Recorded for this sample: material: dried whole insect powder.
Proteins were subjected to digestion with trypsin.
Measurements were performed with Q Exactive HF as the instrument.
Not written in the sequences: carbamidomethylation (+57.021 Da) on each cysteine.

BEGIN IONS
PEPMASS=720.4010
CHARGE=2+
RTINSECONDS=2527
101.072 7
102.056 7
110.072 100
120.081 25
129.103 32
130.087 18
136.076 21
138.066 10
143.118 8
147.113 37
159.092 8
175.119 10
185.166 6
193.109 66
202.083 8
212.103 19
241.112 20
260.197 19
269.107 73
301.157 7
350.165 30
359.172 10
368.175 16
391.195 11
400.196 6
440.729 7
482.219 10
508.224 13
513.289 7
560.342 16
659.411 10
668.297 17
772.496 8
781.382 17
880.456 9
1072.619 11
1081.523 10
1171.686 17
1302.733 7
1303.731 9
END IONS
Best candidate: HMVNWIVSNVLK (99%)
Chemical formula: C66H106N18O16S | Calculated mass: 1438.7755 Da | Mass error: +8.3 ppm | Share of listed intensity explained: 71% | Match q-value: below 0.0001 | Protein: ATP synthase subunit b (HERILL_LOCUS6303, A0A7R8UNR4) | Neutral mass: 1438.787 Da | Residues whose order the peaks leave open: S8-N9
Marked peaks: 110.072 [immonium H]; 129.103 [y1-H2O+]; 130.087 [y1-NH3+]; 147.113 [y1+]; 159.092 [immonium W]; 202.083 [internal-SN]; 241.112 [a2+]; 260.197 [y2+]; 269.107 [b2+]; 350.165 [b3-H2O+]; 368.175 [b3+]; 391.195 [b6++]; 400.196 [internal-VNW]; 440.729 [b7++]; 482.219 [b4+]; 560.342 [y5+]; 659.411 [y6+]; 668.297 [b5+]; 772.496 [y7+]; 781.382 [b6+]; 880.456 [b7+]; 1072.619 [y9+]; 1081.523 [b9+]; 1171.686 [y10+]; 1302.733 [y11+]; 1303.731 [y11+ 13C]